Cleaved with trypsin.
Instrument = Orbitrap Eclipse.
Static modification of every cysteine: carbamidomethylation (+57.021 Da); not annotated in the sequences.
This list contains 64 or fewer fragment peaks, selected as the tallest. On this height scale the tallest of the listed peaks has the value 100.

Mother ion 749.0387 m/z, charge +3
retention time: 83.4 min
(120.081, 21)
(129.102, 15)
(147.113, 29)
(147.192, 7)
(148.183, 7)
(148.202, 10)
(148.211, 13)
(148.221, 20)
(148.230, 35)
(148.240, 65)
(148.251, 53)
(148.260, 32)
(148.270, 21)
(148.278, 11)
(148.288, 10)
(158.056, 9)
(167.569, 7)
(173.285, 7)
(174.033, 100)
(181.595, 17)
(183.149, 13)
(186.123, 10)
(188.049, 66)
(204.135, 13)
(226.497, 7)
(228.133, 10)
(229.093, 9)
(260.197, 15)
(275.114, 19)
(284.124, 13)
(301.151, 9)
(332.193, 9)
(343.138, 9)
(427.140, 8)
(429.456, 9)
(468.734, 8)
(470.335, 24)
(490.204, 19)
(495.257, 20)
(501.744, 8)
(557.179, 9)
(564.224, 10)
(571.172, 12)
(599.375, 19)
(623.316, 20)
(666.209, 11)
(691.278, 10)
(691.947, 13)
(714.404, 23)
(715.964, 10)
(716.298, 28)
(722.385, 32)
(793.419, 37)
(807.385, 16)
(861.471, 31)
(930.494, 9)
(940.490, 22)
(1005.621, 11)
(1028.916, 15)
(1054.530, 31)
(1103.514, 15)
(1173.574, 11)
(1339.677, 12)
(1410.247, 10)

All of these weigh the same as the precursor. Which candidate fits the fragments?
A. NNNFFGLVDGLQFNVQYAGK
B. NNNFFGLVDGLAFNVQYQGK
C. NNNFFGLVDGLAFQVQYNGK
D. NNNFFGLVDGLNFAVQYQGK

Option D. Count of matched b and y ions: 8 for A, 12 for B, 8 for C and 14 for D.

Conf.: firm, 99%
Matched peaks: 147.113 is y1 +K; 204.135 is y2 +G; 332.193 is y3 +Q; 495.257 is y4 +Y; 623.316 is y5 +Q; 722.385 is y6 +V; 793.419 is y7 +A; 940.490 is y8 +F; 1054.530 is y9 +N; 1339.677 is y12 +DGL; 229.093 is b2 +NN; 343.138 is b3 +N; 490.204 is b4 +F; 807.385 is b7 +FGL; 129.102 is y1-H2O; 186.123 is y2-H2O; 1173.574 is b11-H2O; 120.081 is imm. F